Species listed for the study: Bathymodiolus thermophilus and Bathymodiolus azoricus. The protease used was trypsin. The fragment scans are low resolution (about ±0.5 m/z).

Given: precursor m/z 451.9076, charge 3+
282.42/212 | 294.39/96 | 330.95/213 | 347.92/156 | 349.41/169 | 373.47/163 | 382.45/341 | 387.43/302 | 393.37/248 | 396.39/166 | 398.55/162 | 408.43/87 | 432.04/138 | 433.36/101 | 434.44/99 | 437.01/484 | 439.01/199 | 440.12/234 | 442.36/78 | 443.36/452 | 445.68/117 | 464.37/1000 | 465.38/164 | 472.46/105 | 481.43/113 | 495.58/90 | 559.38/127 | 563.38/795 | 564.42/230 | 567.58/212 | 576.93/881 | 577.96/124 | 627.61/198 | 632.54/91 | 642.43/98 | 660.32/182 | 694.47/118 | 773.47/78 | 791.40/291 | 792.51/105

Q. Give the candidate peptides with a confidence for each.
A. SDKVETMVAVFK
How sure: 99%

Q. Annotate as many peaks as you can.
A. 464.37 = y4 | 563.38 = y5 | 437.01 = b8-H2O^2+ | 387.43 = b7-H2O^2+ | 791.40 = b7 | 393.37 = y3 | 564.42 = y5 13C | 330.95 = b6^2+ | 282.42 = y5^2+ | 660.32 = b6 | 396.39 = b7^2+ | 465.38 = y4 13C | 398.55 = y7^2+ | 347.92 = y6^2+ | 559.38 = b5 | 694.47 = y6 | 445.68 = b8^2+ | 481.43 = b9^2+ | 472.46 = b9-H2O^2+ | 792.51 = b7 13C | 294.39 = y2 | 773.47 = b7-H2O

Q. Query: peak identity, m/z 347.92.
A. m/z 347.92 = y6^2+; the last 6 residues (MVAVFK), charge 2+.

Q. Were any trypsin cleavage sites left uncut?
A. The sequence shows 1: after K3.

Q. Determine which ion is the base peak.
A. That's y4 at m/z 464.37, in other words the last 4 residues (AVFK), charge 1+.